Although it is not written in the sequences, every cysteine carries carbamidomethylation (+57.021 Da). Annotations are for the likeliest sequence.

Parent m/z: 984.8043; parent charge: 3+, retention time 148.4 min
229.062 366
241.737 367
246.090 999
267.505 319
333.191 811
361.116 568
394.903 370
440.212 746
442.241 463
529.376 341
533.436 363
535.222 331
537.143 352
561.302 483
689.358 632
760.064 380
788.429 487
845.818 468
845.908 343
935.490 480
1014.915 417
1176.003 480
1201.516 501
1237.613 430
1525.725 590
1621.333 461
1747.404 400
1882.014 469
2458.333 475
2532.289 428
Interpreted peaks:
333.191: y2+
561.302: y4+
689.358: y5+
788.429: y6+
935.490: y7+
1237.613: y10+
1525.725: y13+
246.090: b2+
361.116: b3+
1201.516: b11+
229.062: b2-NH3+
440.212: int DPLN
Assignment: NMDPLNDNVTSLLSNSSSQFVQDLWK
Reliability: 90%
Modified residues: none | Molecular formula: C127H198N34O45S | Monoisotopic mass: 2951.3971 Da | Matched intensity: 50% | Bond coverage: 10 of 25 | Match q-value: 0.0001 | From protein: Myosin, heavy chain 11a, smooth muscle (MYH11, A0A671WNR2) | Protein positions: 588-613 | Precursor neutral mass: 2951.391 Da

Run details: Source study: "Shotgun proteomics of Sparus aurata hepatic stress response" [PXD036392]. Sample from Sparus aurata. Protease used: trypsin. The mass spectrometer used for acquisition was Q Exactive.